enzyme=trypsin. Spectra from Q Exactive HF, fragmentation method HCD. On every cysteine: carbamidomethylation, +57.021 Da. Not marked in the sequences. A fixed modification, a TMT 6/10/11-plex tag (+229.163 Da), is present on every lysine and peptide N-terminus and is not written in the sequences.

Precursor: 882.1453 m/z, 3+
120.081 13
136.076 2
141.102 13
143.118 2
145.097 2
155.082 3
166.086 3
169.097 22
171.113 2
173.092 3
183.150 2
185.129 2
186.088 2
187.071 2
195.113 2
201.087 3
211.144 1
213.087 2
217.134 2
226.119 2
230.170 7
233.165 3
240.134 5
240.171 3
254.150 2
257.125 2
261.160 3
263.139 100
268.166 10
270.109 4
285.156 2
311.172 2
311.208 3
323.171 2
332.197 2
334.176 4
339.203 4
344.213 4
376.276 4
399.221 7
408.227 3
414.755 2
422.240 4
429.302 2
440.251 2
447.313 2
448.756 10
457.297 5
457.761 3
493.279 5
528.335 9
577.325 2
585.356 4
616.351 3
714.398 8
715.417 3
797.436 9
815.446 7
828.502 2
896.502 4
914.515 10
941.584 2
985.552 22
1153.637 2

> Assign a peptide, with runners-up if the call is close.
NLAGETVAPAVATAEANAVFIAAPF - secure

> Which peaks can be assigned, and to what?
263.139 [y2]; 985.552 [b8]; 169.097 [int AP]; 120.081 [immonium F]; 141.102 [int AP-CO]; 268.166 [int VAP]; 914.515 [b7]; 797.436 [b6-H2O]; 528.335 [b3]; 714.398 [b5]; 230.170 [whole tag]; 815.446 [b6]; 457.297 [b2]; 240.134 [int APA]; 344.213 [b1]; 334.176 [y3]; 585.356 [b4]; 339.203 [int VAPA]; 896.502 [b7-H2O]; 233.165 [int FI-CO]; 173.092 [int AT]; 166.086 [y1]; 201.087 [int AE]; 155.082 [int AT-H2O]; 261.160 [int FI]; 186.088 [int AN]; 257.125 [int ANA]; 285.156 [int NAV]; 185.129 [int LA]; 171.113 [int VA]; 143.118 [int VA-CO]; 332.197 [int FIA]; 440.251 [int PAVAT]; 145.097 [int AT-CO]; 429.302 [a2]; 1153.637 [b10]; 187.071 [int GE]

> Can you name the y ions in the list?
y1, y2 and y3.

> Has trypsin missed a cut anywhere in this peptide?
None were missed.

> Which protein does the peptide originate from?
Uncharacterized protein (EMIHUDRAFT_445300, R1E1Y4), residues 56 to 80; the same sequence is also encoded elsewhere (other genes: 1).